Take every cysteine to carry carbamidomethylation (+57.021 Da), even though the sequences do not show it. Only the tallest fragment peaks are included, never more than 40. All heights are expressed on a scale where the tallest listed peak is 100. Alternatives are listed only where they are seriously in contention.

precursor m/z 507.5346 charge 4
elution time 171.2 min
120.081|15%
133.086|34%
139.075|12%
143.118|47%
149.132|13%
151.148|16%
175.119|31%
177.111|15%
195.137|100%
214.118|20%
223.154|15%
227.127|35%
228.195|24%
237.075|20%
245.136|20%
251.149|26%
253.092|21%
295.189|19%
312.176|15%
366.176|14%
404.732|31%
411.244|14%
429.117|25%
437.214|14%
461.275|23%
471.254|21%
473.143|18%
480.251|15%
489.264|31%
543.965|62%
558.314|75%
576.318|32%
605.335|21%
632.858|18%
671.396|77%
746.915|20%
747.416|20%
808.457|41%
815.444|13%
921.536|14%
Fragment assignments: 120.081: Imm-F | 175.119: y1 | 214.118: b2 | 223.154: int LH-CO | 251.149: int LH | 253.092: int HD | 312.176: y2 | 366.176: int LHD | 404.732: y6^2+ | 411.244: y3 | 437.214: int ALHD | 461.275: y7^2+ | 543.965: y13^3+ | 558.314: y4 | 576.318: y9^2+ | 605.335: y15^3+ | 632.858: y10^2+ | 671.396: y5 | 746.915: y12^2+ | 747.416: y12^2+ iso1 | 808.457: y6 | 815.444: y13^2+ | 921.536: y7
Possible peptides:
1. (carb)-GLALHDILTEIHLFVHR 99%
Modifications: carbamylation on the N-terminus
Chemical formula: C93H147N27O24
Precursor mass error: -1.0 ppm
Share of listed intensity explained: 58%
Protein: Replication factor C subunit 5 (RFC5, P40937)
Position in protein: 274-290
Species: Homo sapiens
Measured neutral mass: 2026.109 Da
Order not fixed by the main ion series: G1-L2, A3-L4, D6-I7, T9-E10

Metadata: Sample from Homo sapiens. Sample details: run type: fraction series; strain: HEK293; material: cells; dose: 1 mg peptide; fraction: 06. The protease here was trypsin. Fragment ions were generated by HCD.